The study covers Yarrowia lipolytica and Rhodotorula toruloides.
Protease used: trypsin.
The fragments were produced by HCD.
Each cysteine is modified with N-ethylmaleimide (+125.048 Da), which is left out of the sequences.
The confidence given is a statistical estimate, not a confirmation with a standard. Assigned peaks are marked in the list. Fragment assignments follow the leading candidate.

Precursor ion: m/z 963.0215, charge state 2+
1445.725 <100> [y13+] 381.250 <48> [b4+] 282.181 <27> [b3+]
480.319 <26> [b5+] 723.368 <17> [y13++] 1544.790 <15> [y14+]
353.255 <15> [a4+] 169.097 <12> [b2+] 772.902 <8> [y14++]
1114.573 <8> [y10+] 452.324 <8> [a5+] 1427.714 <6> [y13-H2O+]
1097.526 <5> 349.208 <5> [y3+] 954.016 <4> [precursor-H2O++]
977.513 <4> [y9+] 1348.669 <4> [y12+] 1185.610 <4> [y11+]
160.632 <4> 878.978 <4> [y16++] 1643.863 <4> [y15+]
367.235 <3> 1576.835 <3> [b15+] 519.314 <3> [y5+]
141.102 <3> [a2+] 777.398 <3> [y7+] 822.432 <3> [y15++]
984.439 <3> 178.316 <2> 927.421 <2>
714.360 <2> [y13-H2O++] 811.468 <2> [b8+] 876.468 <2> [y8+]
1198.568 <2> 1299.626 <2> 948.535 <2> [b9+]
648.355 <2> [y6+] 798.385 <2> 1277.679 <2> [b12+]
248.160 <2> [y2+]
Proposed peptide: PALVVPYAHTVEEGITTK
ID confidence: near certain
Calculated mass: 1924.0306 Da | Precursor mass error: -1.1 ppm | Precursor neutral mass: 1924.028 Da